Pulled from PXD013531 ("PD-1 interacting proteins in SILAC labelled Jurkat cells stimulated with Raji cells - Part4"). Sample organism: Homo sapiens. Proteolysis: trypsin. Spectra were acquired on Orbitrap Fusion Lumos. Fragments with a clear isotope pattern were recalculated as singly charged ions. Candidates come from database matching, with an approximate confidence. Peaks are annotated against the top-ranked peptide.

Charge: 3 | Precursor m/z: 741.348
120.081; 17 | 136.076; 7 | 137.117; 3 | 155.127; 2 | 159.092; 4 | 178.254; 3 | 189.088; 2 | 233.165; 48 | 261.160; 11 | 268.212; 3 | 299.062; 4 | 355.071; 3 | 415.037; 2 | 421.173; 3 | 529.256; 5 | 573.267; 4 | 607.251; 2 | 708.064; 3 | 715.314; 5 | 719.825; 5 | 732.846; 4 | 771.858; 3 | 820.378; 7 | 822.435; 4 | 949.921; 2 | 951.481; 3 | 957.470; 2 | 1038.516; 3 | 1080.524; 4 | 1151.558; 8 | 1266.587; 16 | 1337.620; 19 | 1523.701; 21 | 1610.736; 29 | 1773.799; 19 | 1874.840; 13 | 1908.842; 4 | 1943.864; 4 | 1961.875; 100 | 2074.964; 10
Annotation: 120.081 immonium F, 136.076 immonium Y, 137.117 y1-H2O, 155.127 y1, 159.092 immonium W, 189.088 int(ST), 233.165 a2, 261.160 b2, 268.212 y2, 822.435 y6, 951.481 y7, 1080.524 y8, 1151.558 y9, 1266.587 y10, 1337.620 y11, 1523.701 y12, 1610.736 y13, 1773.799 y14, 1874.840 y15, 1943.864 y16-H2O, 1961.875 y16, 2074.964 y17
Candidate: FISTYSWADAEEEK[Label:13C(6)15N(2)]C[Carbamidomethyl]ELK[Label:13C(6)15N(2)]
Estimated probability: 99%
Mods: a heavy SILAC label on K14, carbamidomethylation on C15 and a heavy SILAC label on K18; Elemental formula: C86[13C]12H144N18[15N]4O34S; Theoretical neutral mass: 2221.0220 Da; Matched intensity: 85%; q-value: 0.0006; Source protein: Inositol 1,4,5-triphosphate receptor associated 2 (IRAG2, Q12912); Protein positions: 422-439; Taxon: Homo sapiens; Precursor neutral mass: 2221.022 Da; Residues whose order the peaks leave open: E13-E16